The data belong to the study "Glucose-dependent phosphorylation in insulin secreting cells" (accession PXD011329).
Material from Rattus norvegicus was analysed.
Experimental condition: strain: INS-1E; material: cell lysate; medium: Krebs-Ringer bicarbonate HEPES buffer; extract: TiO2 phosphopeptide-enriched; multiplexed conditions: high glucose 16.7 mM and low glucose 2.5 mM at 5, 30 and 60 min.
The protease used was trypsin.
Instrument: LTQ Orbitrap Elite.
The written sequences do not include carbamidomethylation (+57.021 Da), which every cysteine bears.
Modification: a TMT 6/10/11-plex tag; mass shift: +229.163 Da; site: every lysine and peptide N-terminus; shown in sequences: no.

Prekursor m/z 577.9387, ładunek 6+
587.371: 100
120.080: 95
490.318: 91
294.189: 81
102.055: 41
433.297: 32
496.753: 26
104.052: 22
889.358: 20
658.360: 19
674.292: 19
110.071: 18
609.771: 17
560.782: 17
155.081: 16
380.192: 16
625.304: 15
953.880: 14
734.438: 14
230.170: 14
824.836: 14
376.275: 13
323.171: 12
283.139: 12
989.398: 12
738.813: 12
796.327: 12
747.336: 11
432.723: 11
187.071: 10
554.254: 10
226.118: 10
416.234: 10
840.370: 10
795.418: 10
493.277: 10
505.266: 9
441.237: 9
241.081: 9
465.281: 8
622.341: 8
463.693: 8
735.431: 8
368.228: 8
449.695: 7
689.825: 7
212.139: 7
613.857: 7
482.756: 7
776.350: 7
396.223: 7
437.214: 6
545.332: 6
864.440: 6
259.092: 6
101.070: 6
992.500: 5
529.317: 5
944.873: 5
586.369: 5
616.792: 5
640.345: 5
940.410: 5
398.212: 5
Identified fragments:
  101.070 immonium Q
  102.055 immonium E
  104.052 immonium M
  110.071 immonium H
  120.080 immonium F
  155.081 int(GP)
  187.071 int(GE)
  226.118 int(PQ)
  230.170 cleaved tag
  241.081 int(EE-H2O)
  259.092 int(EE)
  283.139 int(PQG)
  294.189 y4++
  323.171 int(PPQ)
  376.275 y1
  380.192 int(LEH)
  396.223 int(PQGL)
  398.212 b5++
  416.234 b2
  432.723 b6-H3PO4++
  433.297 y2
  490.318 y3
  493.277 int(PPQGL)
  496.753 b7-H3PO4++
  529.317 b3
  560.782 b8-H3PO4++
  587.371 y4
  609.771 b8++
  613.857 y10++
  625.304 b9-H3PO4++
  640.345 b4-H2O
  658.360 b4
  674.292 b9++
  689.825 b10-H3PO4++
  734.438 y5
  738.813 b10++
  747.336 b11-H3PO4++
  795.418 b5
  796.327 b11++
  824.836 b12++
  840.370 b13-H3PO4++
  864.440 b6-H3PO4
  889.358 b13++
  940.410 b15-H3PO4++
  944.873 b14-H2O++
  953.880 b14++
  989.398 b15++
  992.500 b7-H3PO4
ID: GELEHS[+79.9663]QQEEDGEEAMAGPPQGLFPGGK
Assignment confidence: high
Monoisotopic mass: 3461.5852 Da
Precursor mass error: +1.0 ppm
Backbone bonds with an ion: 18 of 27
Protein match: Chromogranin-A (Chga, P10354)